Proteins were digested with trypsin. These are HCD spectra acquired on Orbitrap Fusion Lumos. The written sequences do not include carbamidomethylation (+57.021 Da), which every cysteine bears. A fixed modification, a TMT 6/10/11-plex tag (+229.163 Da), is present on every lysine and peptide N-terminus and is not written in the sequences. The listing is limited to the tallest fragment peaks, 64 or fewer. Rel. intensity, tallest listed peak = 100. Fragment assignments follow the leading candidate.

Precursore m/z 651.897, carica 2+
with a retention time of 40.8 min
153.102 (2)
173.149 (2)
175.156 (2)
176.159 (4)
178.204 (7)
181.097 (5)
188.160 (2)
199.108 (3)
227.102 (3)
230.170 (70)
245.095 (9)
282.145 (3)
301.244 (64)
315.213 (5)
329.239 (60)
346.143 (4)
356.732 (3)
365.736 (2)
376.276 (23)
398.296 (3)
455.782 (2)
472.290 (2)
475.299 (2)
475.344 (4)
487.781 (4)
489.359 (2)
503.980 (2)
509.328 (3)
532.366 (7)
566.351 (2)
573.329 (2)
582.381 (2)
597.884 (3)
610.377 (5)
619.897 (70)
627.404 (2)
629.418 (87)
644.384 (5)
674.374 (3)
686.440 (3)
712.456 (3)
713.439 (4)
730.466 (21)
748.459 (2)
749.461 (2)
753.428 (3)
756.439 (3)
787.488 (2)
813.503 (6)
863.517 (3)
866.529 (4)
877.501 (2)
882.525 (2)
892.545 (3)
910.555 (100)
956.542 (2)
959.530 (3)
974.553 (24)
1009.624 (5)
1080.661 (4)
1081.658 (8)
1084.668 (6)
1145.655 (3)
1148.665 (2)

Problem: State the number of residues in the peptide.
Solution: The peptide has 8 residues.

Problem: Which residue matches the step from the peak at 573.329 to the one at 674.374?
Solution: The distance between the peaks is 101.045, which fits the residue mass of threonine (T), 101.048.

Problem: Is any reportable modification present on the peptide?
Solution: Yes, it carries oxidation on M3.

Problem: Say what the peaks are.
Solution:
y1: 376.276
y2: 475.344
y3: 532.366
y4: 629.418
y4++: 315.213
y5: 730.466
y5++: 365.736
y6: 877.501
y7: 974.553
y7++: 487.781
b1: 329.239
b3: 573.329
b4: 674.374
y5-H2O: 712.456
y5-NH3: 713.439
y5-H2O++: 356.732
y6-CH4SO: 813.503
y7-CH4SO: 910.555
y7-H2O: 956.542
y7-CH4SO++: 455.782
b3-CH4SO: 509.328
b4-CH4SO: 610.377
b7-CH4SO: 863.517
a1: 301.244
a2: 398.296
precursor-CH4SO++: 619.897
int(TP-H2O): 181.097
int(TP): 199.108
int(PM[Oxidation]): 245.095
int(PM[Oxidation]T): 346.143
intact tag: 230.170

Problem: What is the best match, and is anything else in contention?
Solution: VPM[Oxidation]TPGVK [99%]

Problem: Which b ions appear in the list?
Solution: b1, b3 and b4.

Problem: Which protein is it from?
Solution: Sarcoplasmic/endoplasmic reticulum calcium ATPase 2 (Atp2a2, O55143), residues 534 to 541.

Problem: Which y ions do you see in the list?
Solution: y1, y2, y3, y4, y5, y6 and y7.